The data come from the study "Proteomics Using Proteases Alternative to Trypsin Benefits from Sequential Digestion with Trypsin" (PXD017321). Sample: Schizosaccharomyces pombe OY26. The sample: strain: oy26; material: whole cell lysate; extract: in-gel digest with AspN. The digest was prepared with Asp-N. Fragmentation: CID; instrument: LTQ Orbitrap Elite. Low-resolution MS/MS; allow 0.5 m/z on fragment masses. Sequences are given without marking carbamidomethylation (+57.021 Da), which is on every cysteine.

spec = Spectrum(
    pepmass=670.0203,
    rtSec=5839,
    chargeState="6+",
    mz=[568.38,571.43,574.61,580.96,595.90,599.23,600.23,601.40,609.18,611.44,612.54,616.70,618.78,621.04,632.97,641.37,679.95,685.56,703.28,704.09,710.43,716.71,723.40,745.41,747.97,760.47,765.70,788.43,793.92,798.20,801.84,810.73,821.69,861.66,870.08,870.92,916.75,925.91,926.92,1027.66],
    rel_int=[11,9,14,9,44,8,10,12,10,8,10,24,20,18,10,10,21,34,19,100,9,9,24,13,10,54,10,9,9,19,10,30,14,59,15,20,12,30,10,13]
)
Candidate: DFAKKLEAKSQLESYISNIETTISEPNVMM[Oxidation]KLKRG (tentative) or DFAKKLEAKSQLESYISNIETTISEPNVM[Oxidation]MKLKRG (tentative)
Protein's organism: Schizosaccharomyces pombe
Fragment assignments for the first candidate: 601.40 = y5, 703.28 = b6 or y12^2+, 788.43 = b14^2+, 870.08 = b15^2+